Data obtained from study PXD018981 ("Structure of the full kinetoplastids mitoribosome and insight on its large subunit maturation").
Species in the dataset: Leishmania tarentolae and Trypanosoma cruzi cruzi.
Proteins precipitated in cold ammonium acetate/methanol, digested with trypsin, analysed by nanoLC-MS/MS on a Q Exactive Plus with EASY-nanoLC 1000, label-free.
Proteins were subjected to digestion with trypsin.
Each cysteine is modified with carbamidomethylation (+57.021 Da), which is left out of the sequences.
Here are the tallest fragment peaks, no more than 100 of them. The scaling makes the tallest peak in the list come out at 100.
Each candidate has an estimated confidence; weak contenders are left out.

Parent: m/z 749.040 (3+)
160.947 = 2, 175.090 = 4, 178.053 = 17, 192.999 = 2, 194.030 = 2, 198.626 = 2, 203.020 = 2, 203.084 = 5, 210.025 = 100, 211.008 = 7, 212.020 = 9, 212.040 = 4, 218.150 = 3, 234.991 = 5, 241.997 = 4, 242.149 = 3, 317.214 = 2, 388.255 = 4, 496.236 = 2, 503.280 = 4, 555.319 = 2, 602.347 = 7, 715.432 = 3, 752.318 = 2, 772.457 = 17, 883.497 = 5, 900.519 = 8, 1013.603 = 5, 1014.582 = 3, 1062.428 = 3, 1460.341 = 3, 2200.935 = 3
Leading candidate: AMYDTTSYEAVLQGIVDAVAK (prob. 99%)
Mods: none; Cleavages seen: 11 of 20; Precursor neutral mass: 2244.098 Da; Residues whose order the peaks leave open: A1-M2, Y3-E9, A10-V11, A20-K21
Peak annotations:
  218.150 y(2)
  317.214 y(3)
  388.255 y(4)
  503.280 y(5)
  602.347 y(6)
  715.432 y(7)
  772.457 y(8)
  900.519 y(9)
  1013.603 y(10)
  203.084 b(2)
  1062.428 b(9)
  883.497 y(9)-NH3
  175.090 a(2)
  242.149 internal AVA